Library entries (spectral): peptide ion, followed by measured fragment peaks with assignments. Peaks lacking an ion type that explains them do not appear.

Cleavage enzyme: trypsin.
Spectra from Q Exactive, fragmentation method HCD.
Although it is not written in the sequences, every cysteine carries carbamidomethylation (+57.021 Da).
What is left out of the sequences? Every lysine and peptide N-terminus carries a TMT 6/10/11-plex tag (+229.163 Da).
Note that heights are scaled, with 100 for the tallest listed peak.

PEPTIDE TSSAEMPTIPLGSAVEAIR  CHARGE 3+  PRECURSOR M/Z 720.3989
102.057 (I=7.0) = Imm-E, 104.054 (I=23.1) = Imm-M, 175.121 (I=31.8) = y1, 230.173 (I=51.3) = tag ion, 268.168 (I=6.0) = int PLG
300.159 (I=5.3) = int AVE, 315.169 (I=5.3) = int GSAV, 331.221 (I=5.8) = b1, 359.244 (I=10.6) = y3, 426.239 (I=7.2) = int PLGSA
505.288 (I=7.8) = b3, 506.799 (I=7.1) = y10++, 548.329 (I=6.7) = a4, 576.325 (I=18.4) = b4, 587.357 (I=6.3) = y5
677.371 (I=14.5) = a5, 705.368 (I=100.0) = b5, 802.449 (I=38.8) = y8, 808.416 (I=6.0) = a6, 836.410 (I=67.0) = b6
915.537 (I=16.7) = y9, 994.572 (I=5.9) = y10-H2O, 1012.590 (I=77.9) = y10, 1016.502 (I=20.6) = b8-H2O, 1034.513 (I=13.7) = b8
Est. probability: 99%

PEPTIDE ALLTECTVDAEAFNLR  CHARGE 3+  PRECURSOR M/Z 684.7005
102.056 (I=42.4) = Imm-E, 112.088 (I=9.1) = Imm-R-NH3, 120.082 (I=36.5) = Imm-F, 133.045 (I=32.2) = Imm-C(cam), 159.079 (I=11.1) = int DA-CO
175.121 (I=33.1) = y1, 187.073 (I=18.4) = int DA, 215.141 (I=11.5) = int LT, 230.172 (I=44.7) = tag ion, 271.180 (I=13.8) = y2-NH3
301.211 (I=29.5) = b1, 414.295 (I=71.1) = b2, 527.381 (I=100.0) = b3, 549.320 (I=24.6) = y4, 610.418 (I=38.8) = b4-H2O
620.360 (I=46.5) = y5, 628.429 (I=53.9) = b4, 749.400 (I=25.2) = y6, 757.477 (I=49.9) = b5, 820.435 (I=48.9) = y7
917.512 (I=15.9) = b6, 935.468 (I=69.2) = y8, 1000.543 (I=19.3) = b7-H2O
Est. probability: 99%

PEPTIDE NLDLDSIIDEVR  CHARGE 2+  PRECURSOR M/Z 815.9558
112.088 (I=6.9) = Imm-R-NH3, 158.094 (I=25.7) = y1-NH3, 175.121 (I=85.6) = y1, 201.126 (I=16.0) = int SI, 229.121 (I=20.3) = int LD
230.173 (I=91.7) = tag ion, 245.079 (I=12.4) = int DE, 257.163 (I=21.4) = y2-NH3, 274.190 (I=100.0) = y2, 298.143 (I=6.5) = int LDS-H2O
316.153 (I=10.5) = int LDS, 316.221 (I=21.2) = a1, 344.217 (I=64.9) = b1, 358.165 (I=13.3) = int IDE, 385.224 (I=8.4) = y3-H2O
403.234 (I=90.1) = y3, 429.307 (I=17.6) = a2, 457.303 (I=26.0) = b2, 501.236 (I=10.3) = y4-NH3, 518.263 (I=9.9) = y4
572.329 (I=84.0) = b3, 631.346 (I=7.9) = y5, 685.416 (I=18.7) = b4, 744.428 (I=12.1) = y6, 800.443 (I=91.3) = b5
806.948 (I=7.4) = precursor-H2O++, 807.441 (I=16.3) = precursor-NH3++, 831.465 (I=79.9) = y7, 869.463 (I=29.2) = b6-H2O, 887.475 (I=65.0) = b6
946.488 (I=16.0) = y8, 972.560 (I=7.0) = a7, 982.550 (I=13.2) = b7-H2O, 1000.562 (I=31.9) = b7, 1059.579 (I=42.8) = y9
1113.644 (I=12.5) = b8, 1174.604 (I=19.5) = y10, 1228.673 (I=29.2) = b9, 1287.686 (I=11.8) = y11, 1357.717 (I=12.8) = b10
Est. probability: 99%